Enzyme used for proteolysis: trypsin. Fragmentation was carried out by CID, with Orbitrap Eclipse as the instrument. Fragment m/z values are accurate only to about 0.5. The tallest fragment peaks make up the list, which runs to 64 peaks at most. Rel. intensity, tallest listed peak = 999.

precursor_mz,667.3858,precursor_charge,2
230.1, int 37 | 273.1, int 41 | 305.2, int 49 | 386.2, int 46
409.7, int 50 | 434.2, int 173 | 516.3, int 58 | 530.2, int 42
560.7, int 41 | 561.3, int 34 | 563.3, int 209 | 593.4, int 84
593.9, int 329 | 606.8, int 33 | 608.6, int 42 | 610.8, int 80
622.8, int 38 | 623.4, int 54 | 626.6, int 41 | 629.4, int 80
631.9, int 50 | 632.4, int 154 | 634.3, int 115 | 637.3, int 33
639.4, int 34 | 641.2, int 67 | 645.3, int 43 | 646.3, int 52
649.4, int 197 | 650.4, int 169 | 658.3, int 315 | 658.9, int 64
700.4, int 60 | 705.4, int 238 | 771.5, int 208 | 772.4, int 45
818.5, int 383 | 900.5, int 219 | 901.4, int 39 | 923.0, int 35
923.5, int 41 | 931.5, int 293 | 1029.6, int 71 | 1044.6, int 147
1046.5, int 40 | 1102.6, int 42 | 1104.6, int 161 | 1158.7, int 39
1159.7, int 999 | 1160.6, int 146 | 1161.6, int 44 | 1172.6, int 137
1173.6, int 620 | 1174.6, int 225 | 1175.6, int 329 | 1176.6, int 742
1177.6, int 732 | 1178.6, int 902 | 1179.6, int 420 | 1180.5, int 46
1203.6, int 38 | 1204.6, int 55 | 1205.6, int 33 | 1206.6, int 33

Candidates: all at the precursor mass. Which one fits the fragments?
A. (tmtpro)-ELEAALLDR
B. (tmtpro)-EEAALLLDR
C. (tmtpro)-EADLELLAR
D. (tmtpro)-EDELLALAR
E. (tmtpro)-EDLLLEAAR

(tmtpro)-EEAALLLDR (B).

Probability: 99%
Fragment ions: [(273.1, "y2-NH3"), (434.2, "b1"), (516.3, "y4"), (563.3, "b2"), (629.4, "y5"), (634.3, "b3"), (658.3, "prec-H2O^2+"), (700.4, "y6"), (705.4, "b4"), (771.5, "y7"), (772.4, "y7 isotope"), (818.5, "b5"), (900.5, "y8"), (901.4, "y8 isotope"), (931.5, "b6"), (1044.6, "b7"), (1159.7, "b8"), (1160.6, "b8 isotope")]